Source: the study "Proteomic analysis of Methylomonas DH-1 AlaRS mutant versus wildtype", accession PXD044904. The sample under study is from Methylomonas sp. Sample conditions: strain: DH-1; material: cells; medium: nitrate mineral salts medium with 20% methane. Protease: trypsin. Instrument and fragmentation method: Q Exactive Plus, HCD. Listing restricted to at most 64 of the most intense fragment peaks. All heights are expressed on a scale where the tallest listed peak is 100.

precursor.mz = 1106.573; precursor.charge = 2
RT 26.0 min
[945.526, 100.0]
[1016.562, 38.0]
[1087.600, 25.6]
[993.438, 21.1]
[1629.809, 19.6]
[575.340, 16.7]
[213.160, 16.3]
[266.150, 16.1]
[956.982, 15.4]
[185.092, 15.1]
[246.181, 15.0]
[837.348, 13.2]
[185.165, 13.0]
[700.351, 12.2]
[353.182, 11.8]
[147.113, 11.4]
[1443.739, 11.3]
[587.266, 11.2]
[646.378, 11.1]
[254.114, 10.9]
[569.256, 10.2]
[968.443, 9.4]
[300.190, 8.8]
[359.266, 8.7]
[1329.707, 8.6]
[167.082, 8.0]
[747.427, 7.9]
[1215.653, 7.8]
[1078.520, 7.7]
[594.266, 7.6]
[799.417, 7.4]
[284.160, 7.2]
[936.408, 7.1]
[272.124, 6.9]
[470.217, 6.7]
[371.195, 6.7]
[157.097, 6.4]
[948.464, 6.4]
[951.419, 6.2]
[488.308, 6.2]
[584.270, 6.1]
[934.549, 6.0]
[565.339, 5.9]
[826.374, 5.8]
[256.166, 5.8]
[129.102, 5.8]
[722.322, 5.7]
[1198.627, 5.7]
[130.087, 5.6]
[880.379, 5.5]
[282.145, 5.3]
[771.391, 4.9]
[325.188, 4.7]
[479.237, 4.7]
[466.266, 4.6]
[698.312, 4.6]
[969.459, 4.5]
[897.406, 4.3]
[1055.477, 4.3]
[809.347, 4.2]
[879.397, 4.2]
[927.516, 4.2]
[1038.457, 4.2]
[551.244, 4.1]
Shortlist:
1) VLSPSVGENNQAAPTTASEIVK	99%
Formula: C94H158N26O35 | Calculated monoisotopic mass: 2211.1383 Da | Cleavages seen: 16 of 21 | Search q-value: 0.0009 | Precursor neutral mass: 2211.131 Da | Residues the ladder does not order: V1-L2, P4-V6, G7-E8, P14-T15
Peak identities: 129.102 y1-H2O, 130.087 y1-NH3, 147.113 y1, 157.097 int. VG, 167.082 int. SP-H2O, 185.092 int. SP, 185.165 a2, 213.160 b2, 246.181 y2, 254.114 int. SPS-H2O, 266.150 int. PSV-H2O, 272.124 int. SPS, 284.160 int. PSV, 300.190 b3, 359.266 y3, 371.195 int. SPSV, 466.266 b5-H2O, 488.308 y4, 565.339 b6-H2O, 575.340 y5, 584.270 int. PSVGEN, 587.266 int. PTTASE, 646.378 y6, 747.427 y7, 927.516 y9-H2O, 945.526 y9, 948.464 y19-NH3++, 956.982 y19++, 1016.562 y10, 1087.600 y11, 1198.627 y12-NH3, 1215.653 y12, 1329.707 y13, 1443.739 y14, 1629.809 y16